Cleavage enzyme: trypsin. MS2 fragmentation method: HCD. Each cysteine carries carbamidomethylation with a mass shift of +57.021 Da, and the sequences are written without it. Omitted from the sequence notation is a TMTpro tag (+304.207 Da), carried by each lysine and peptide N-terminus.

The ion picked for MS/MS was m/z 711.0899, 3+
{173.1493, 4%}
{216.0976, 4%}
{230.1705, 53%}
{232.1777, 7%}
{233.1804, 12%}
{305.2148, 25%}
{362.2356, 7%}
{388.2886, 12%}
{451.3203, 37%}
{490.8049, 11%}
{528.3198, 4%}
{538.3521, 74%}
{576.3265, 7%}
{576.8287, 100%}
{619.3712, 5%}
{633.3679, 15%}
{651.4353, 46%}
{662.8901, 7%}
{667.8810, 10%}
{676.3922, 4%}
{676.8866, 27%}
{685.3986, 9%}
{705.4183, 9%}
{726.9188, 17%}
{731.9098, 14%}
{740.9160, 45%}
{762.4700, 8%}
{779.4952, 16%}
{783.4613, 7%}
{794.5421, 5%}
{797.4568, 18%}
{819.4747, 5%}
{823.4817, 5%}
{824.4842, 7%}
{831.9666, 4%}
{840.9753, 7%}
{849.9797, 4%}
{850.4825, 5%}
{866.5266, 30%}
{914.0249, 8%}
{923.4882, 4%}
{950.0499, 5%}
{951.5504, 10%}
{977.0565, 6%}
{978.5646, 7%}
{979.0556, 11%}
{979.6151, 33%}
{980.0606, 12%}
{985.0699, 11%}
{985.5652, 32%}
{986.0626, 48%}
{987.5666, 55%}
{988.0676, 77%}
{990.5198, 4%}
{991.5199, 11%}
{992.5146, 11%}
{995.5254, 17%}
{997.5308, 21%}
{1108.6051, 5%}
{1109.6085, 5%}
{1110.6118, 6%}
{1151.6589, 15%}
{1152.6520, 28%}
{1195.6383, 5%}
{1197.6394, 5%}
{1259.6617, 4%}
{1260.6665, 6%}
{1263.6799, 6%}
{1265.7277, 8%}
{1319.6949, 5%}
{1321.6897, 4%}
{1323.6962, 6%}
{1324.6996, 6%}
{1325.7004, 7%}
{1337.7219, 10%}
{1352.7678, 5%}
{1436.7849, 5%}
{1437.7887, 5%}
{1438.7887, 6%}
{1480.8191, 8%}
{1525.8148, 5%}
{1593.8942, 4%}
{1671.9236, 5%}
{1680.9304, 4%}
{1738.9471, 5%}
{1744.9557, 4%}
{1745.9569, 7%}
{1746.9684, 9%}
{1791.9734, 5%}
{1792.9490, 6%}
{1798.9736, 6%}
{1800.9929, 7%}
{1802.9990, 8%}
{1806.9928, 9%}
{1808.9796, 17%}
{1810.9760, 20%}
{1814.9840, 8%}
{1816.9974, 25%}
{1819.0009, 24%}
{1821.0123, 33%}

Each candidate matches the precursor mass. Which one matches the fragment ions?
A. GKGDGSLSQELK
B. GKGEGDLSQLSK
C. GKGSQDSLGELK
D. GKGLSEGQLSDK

GKGEGDLSQLSK, candidate B. Ion matches (b and y): 7 for A, 22 for B, 7 for C and 9 for D.

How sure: very strong, 99%
Peaks accounted for: 451.3203 y1; 538.3521 y2; 651.4353 y3; 779.4952 y4; 866.5266 y5; 979.6151 y6; 1151.6589 y8; 1337.7219 y10; 362.2356 b1; 794.5421 b2; 490.8049 b4(2+); 1152.6520 b6; 576.8287 b6(2+); 1265.7277 b7; 633.3679 b7(2+); 1352.7678 b8; 676.8866 b8(2+); 1480.8191 b9; 740.9160 b9(2+); 797.4568 b10(2+); 1680.9304 b11; 840.9753 b11(2+); 762.4700 y4-17; 1263.6799 y9-17; 667.8810 b8-18(2+); 731.9098 b9-18(2+); 831.9666 b11-18(2+); 705.4183 precursor-17(3+); 216.0976 SQ internal; 619.3712 KGE internal; 676.3922 KGEG internal; 305.2148 tag ion